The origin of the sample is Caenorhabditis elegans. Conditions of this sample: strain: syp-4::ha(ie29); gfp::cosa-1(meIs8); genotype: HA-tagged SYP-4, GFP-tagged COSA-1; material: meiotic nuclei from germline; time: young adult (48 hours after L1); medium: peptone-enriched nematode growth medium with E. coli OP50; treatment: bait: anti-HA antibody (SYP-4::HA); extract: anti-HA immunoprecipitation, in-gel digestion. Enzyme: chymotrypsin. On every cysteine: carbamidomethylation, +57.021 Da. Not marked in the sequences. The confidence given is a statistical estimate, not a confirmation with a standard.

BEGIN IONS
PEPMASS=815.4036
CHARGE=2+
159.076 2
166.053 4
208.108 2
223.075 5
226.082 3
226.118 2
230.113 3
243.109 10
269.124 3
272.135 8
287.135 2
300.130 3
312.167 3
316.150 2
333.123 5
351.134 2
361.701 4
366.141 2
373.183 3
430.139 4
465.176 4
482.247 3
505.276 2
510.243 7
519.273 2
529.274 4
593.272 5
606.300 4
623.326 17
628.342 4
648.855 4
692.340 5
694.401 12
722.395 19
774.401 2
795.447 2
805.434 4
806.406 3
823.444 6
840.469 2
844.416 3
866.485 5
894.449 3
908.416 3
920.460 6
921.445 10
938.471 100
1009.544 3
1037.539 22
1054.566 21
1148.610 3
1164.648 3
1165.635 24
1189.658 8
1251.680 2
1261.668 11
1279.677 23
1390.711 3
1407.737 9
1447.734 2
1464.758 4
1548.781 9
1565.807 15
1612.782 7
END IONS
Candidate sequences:
1. RDTHLVTDVKNQGM[Oxidation] (99%)
Elemental formula: C66H112N22O24S | Theoretical neutral mass: 1628.7941 Da | Precursor error: -0.9 ppm | Intensity explained: 78% | Backbone bonds with an ion: 12 of 13 | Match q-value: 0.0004 | Measured neutral mass: 1628.793 Da | Order not fixed by the main ion series: R1-D2
Fragment matches: y(1) = 166.053; y(2) = 223.075; y(3) = 351.134; y(4) = 465.176; y(5) = 593.272; y(6) = 692.340; y(8) = 908.416; b(2) = 272.135; b(3) = 373.183; b(4) = 510.243; b(5) = 623.326; b(6) = 722.395; b(7) = 823.444; b(8) = 938.471; b(9) = 1037.539; b(9)^2 = 519.273; b(10) = 1165.635; b(11) = 1279.677; b(12) = 1407.737; b(13) = 1464.758; y(2)-CH4SO = 159.076; y(3)-CH4SO = 287.135; y(3)-H2O = 333.123; y(5)-CH4SO = 529.274; y(6)-CH4SO = 628.342; y(8)-CH4SO = 844.416; b(5)-NH3 = 606.300; b(7)-H2O = 805.434; b(8)-H2O = 920.460; b(8)-NH3 = 921.445; b(10)-NH3 = 1148.610; b(11)-H2O = 1261.668; b(12)-NH3 = 1390.711; b(13)-NH3 = 1447.734; a(4) = 482.247; a(6) = 694.401; a(7) = 795.447; a(9) = 1009.544; a(11) = 1251.680; prec-H2O^2 = 806.406; internal NQ = 243.109; internal NQG = 300.130; internal VTD = 316.150